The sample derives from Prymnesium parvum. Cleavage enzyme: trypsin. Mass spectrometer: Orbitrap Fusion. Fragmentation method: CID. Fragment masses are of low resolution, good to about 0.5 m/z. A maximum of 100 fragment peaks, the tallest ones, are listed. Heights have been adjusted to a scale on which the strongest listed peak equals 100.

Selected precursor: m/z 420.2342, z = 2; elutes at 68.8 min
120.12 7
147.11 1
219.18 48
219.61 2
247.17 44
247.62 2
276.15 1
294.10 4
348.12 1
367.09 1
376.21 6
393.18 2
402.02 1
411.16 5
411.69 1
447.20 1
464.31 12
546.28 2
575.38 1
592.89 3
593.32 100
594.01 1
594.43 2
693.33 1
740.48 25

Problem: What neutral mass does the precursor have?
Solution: That works out to 838.454 Da: (m/z − 1.00728) × 2.

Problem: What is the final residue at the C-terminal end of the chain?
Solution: Lysine, symbol K.

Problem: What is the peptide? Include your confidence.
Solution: VFEAVFK
P(correct): 0.99
Other possibilities: none

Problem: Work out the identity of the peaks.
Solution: y_5+ (593.32), a_2+ (219.18), b_2+ (247.17), y_6+ (740.48), y_4+ (464.31), Imm-F (120.12), p-H2O++ (411.16), y_2+ (294.10), b_5+ (546.28), y_1+ (147.11), b_6+ (693.33)

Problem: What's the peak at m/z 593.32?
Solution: For m/z 593.32, the assignment is y_5+: the last 5 residues (EAVFK), charge 1+.

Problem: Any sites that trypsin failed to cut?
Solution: No missed cleavages.

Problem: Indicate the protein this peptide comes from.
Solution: Importin N-terminal domain-containing protein (AB1Y20_007671, A0AB34IY86), residues 849 to 855.